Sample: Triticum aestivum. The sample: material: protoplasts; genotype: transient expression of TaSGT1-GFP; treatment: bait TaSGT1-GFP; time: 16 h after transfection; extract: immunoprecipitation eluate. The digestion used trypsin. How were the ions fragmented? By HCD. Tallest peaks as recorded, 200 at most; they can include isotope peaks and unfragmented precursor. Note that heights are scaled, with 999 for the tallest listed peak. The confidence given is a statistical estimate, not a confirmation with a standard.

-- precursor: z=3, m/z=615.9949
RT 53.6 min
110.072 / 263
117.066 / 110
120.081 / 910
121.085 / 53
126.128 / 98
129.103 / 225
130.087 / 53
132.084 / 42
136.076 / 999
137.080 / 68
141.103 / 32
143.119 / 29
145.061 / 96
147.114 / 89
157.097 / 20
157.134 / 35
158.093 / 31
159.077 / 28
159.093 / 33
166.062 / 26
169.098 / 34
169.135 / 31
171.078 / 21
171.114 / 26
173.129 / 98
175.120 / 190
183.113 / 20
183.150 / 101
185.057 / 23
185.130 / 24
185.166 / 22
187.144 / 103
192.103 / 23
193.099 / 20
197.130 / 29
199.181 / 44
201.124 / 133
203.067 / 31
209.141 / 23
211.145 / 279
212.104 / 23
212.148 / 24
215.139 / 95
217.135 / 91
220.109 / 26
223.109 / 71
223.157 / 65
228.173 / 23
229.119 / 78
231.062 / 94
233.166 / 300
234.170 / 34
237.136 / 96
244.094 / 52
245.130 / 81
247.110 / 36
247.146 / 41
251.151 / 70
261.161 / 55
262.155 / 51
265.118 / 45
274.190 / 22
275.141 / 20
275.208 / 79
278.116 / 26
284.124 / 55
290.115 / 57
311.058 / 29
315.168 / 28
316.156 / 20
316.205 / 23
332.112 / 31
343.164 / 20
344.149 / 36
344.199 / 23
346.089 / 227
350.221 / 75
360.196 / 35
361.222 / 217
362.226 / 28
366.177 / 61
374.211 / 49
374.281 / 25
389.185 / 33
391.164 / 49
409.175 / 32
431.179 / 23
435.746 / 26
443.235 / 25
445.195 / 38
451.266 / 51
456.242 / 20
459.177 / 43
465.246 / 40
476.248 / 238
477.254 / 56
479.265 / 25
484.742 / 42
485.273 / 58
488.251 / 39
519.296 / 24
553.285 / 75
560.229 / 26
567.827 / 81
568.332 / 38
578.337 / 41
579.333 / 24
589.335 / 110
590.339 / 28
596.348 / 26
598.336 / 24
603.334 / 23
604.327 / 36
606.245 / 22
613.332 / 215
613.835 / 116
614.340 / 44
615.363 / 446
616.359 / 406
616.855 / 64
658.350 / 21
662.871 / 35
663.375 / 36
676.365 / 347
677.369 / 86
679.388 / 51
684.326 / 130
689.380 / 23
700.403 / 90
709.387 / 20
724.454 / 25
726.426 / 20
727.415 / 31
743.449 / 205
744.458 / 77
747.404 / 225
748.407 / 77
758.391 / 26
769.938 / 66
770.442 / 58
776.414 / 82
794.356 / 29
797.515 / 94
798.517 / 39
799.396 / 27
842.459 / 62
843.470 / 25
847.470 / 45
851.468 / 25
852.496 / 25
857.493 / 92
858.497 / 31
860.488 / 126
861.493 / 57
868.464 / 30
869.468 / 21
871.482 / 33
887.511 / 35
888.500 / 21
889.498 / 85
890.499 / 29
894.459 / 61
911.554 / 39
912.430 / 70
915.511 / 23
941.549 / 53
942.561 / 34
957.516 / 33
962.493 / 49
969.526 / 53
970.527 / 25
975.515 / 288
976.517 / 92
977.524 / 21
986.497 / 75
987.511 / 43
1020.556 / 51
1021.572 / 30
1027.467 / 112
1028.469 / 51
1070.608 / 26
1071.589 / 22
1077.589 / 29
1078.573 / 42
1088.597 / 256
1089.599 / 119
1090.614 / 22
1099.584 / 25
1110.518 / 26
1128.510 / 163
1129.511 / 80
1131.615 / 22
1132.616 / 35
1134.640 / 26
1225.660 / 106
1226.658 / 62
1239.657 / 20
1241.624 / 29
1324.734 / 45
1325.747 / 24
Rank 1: GSYTIVHLDLASLDSVR, near certain, 99%
PTMs: none
Chemical formula: C81H132N22O27
Calculated mass: 1844.9632 Da
Cleavages seen: 15 of 16
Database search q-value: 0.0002
Order not shown by the fragments: G1-S2
Fragment matches:
Imm-H 110.072
a2+ 117.066
Imm-Y 136.076
Imm-Y M+1 137.080
b2+ 145.061
int(LA-CO) 157.134
y1-NH3+ 158.093
int(AS) 159.077
int(SL-CO) 173.129
y1+ 175.120
int(SL-H2O) 183.113
int(DS-H2O) 185.057
int(LA) 185.130
int(TI-CO) 187.144
int(TI-H2O) 197.130
int(SL) 201.124
int(DS) 203.067
int(VH-CO) 209.141
int(TI) 215.139
int(HL-CO) 223.157
int(LD) 229.119
int(VH) 237.136
int(YT-H2O) 247.110
int(HL) 251.151
int(YT) 265.118
y2+ 274.190
b3-H2O+ 290.115
y3-NH3+ 344.199
int(IVH) 350.221
y3+ 361.222
y3+ M+1 362.226
int(HLD) 366.177
b4-H2O+ 391.164
b4+ 409.175
int(TIVH) 451.266
int(VHLD) 465.246
y4+ 476.248
y4+ M+1 477.254
int(HLDL) 479.265
b9-H2O++ 484.742
y5+ 589.335
y5+ M+1 590.339
y11-H2O++ 604.327
y11++ 613.332
y11++ M+1 613.835
y11++ M+2 614.340
y6-H2O+ 658.350
y12++ 662.871
y12++ M+1 663.375
y6+ 676.365
y6+ M+1 677.369
y7+ 747.404
y7+ M+1 748.407
b7+ 758.391
y14++ 769.938
y14++ M+1 770.442
y15-H2O++ 842.459
y15++ 851.468
y8+ 860.488
y8+ M+1 861.493
b8+ 871.482
y9+ 975.515
y9+ M+1 976.517
y9+ M+2 977.524
b9+ 986.497
a10+ 1071.589
y10+ 1088.597
y10+ M+1 1089.599
b10+ 1099.584
y11+ 1225.660
y11+ M+1 1226.658
y12+ 1324.734
y12+ M+1 1325.747